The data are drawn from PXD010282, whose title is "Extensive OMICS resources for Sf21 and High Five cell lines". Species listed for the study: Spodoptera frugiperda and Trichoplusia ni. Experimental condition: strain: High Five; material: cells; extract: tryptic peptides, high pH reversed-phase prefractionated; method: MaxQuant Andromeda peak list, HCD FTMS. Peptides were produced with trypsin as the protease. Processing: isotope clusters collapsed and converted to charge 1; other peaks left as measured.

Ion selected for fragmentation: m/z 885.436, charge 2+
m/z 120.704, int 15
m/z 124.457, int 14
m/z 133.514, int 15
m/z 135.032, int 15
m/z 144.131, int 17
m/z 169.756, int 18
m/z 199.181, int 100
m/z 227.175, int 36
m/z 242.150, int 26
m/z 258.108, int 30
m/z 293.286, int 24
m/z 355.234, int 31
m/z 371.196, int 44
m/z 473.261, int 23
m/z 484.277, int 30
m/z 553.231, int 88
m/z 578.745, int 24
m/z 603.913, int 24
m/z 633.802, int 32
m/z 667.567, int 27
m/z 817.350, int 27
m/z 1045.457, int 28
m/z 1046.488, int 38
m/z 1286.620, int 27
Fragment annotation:
m/z 553.231: y5
m/z 817.350: y7 +TY
m/z 1045.457: y9 +VE
m/z 227.175: b2 +II
m/z 355.234: b3 +Q
m/z 484.277: b4 +E
m/z 578.745: y10-NH3++
m/z 199.181: a2
m/z 242.150: int IQ
m/z 258.108: int QE
m/z 371.196: int IQE
Sequence: IIQELQVETYGSM(+15.99)DK [0.90]
Modified residues: oxidation on M13 | Elemental formula: C76H124N18O28S | Share of listed intensity explained: 62% | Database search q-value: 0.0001 | Measured neutral mass: 1768.857 Da | Order taken from the database: L5-Q6, V7-E8, T9-Y10, G11-K15